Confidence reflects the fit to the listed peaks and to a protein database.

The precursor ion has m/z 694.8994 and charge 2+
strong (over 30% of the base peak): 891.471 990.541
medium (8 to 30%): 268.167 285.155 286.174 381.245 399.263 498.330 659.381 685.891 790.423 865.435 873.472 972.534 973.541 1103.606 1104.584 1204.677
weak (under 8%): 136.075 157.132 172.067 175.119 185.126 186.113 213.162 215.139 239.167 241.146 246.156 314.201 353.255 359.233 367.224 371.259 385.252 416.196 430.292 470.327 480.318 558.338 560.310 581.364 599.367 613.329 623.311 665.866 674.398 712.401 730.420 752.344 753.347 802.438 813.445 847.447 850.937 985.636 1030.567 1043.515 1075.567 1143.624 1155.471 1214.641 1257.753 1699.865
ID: LATLVTMTQALAR [confident]
Modified residues: none; Molecular formula: C60H109N17O18S; Mass error: -1.1 ppm; Bond coverage: 10 of 12; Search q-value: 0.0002; Observed mass: 1387.784 Da
Peak identities: [(891.471, "y8"), (990.541, "y9"), (790.423, "y7"), (659.381, "y6"), (1103.606, "y10"), (873.472, "y8-H2O"), (286.174, "b3"), (972.534, "y9-H2O"), (399.263, "b4"), (268.167, "b3-H2O"), (685.891, "prec-H2O++"), (498.330, "b5"), (1204.677, "y11"), (381.245, "b4-H2O"), (215.139, "TL internal"), (558.338, "y5"), (480.318, "b5-H2O"), (712.401, "b7-H2O"), (246.156, "y2"), (599.367, "b6"), (157.132, "a2"), (813.445, "b8-H2O"), (185.126, "b2"), (730.420, "b7"), (581.364, "b6-H2O"), (1030.567, "b10"), (1143.624, "b11"), (175.119, "y1"), (213.162, "LV internal")]

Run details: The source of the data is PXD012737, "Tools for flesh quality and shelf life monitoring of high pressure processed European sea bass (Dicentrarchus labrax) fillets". The sample material stems from Dicentrarchus labrax. Myofibrillar (Tris/DTT/SDS) or sarcoplasmic (Tris) muscle extracts, acrylamide alkylation, short-GeLC in-gel trypsin digestion, C18 cleanup; nanoLC ChromXP C18 45 min gradient, TripleTOF 5600, IDA library of pooled mixture then SWATH per pool. Recorded for this sample: run type: pooled QC. For digestion, trypsin was used. Analysis was carried out on TripleTOF 5600.